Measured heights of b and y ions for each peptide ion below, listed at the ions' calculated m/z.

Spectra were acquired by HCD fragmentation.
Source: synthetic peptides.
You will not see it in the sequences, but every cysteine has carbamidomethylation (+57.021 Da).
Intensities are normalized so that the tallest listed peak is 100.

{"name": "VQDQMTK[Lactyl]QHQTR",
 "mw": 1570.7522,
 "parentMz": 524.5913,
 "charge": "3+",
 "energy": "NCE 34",
 "MZ": [175.119, 228.134, 271.146, 276.167, 343.161, 404.225, 435.233, 485.757, 541.284, 551.277, 615.306, 669.343, 672.820, 736.849, 869.459, 970.506, 1101.547],
 "ab": [62.0, 43.7, 7.1, 34.1, 8.7, 47.8, 32.3, 62.1, 100.0, 55.0, 11.0, 73.5, 95.9, 16.8, 48.1, 78.1, 48.9],
 "assignment": ["y1", "b2", "y4(2+)", "y2", "b3", "y3", "y6(2+)", "y7(2+)", "y4", "y8(2+)", "y9(2+)", "y5", "y10(2+)", "y11(2+)", "y6", "y7", "y8"]}

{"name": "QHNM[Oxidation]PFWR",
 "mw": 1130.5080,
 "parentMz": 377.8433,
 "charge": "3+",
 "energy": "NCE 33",
 "MZ": [175.119, 266.125, 361.198, 380.168, 508.267, 527.203, 605.319],
 "ab": [100.0, 22.4, 55.8, 33.1, 31.0, 6.3, 45.8],
 "assignment": ["y1", "b2", "y2", "b3", "y3", "b4", "y4"]}

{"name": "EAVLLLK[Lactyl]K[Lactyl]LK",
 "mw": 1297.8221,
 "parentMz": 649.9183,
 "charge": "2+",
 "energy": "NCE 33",
 "MZ": [147.113, 201.087, 260.197, 300.155, 387.260, 413.239, 443.802, 460.313, 500.344, 526.324, 660.429, 773.513, 886.597, 999.681, 1098.750, 1169.787],
 "ab": [15.8, 73.2, 7.1, 43.4, 2.5, 14.6, 6.7, 42.4, 1.8, 5.0, 60.5, 100.0, 98.1, 75.7, 16.9, 1.2],
 "assignment": ["y1", "b2", "y2", "b3", "y5(2+)", "b4", "y6(2+)", "y3", "y7(2+)", "b5", "y4", "y5", "y6", "y7", "y8", "y9"]}

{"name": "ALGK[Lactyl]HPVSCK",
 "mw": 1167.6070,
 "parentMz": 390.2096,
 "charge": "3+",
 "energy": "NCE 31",
 "MZ": [147.113, 185.128, 242.150, 290.166, 442.266, 492.750, 579.325, 775.446, 984.493],
 "ab": [59.5, 100.0, 5.4, 2.2, 1.4, 30.9, 4.7, 1.0, 5.6],
 "assignment": ["y1", "b2", "b3", "b5(2+)", "b4", "y8(2+)", "b5", "b7", "y8"]}

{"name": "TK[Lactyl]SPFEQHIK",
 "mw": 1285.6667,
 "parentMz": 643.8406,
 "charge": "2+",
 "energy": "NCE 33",
 "MZ": [147.113, 260.197, 302.171, 389.203, 397.256, 449.743, 493.259, 514.246, 525.314, 593.317, 654.357, 801.425, 898.478, 985.510, 1027.484, 1185.626],
 "ab": [19.3, 9.6, 55.3, 48.2, 20.5, 11.5, 5.8, 1.7, 8.6, 2.4, 16.1, 14.2, 86.6, 100.0, 3.7, 1.6],
 "assignment": ["y1", "y2", "b2", "b3", "y3", "y7(2+)", "y8(2+)", "b8(2+)", "y4", "y9(2+)", "y5", "y6", "y7", "y8", "b8", "y9"]}

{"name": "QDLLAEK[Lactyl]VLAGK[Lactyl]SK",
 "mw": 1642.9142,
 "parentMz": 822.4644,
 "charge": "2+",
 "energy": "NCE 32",
 "MZ": [147.113, 234.145, 244.093, 357.177, 434.261, 470.261, 491.282, 541.298, 562.320, 670.341, 675.404, 758.435, 774.472, 974.588, 1082.609, 1103.631, 1174.668, 1210.668, 1515.863],
 "ab": [71.5, 11.9, 97.0, 100.0, 8.1, 7.3, 41.4, 2.4, 45.6, 21.1, 37.0, 3.9, 30.7, 31.8, 1.9, 14.3, 16.3, 3.9, 4.1],
 "assignment": ["y1", "y2", "b2", "b3", "y3", "b4", "y4", "b5", "y5", "b6", "y6", "y13(2+)", "y7", "y8", "b9", "y9", "y10", "b11", "y13"]}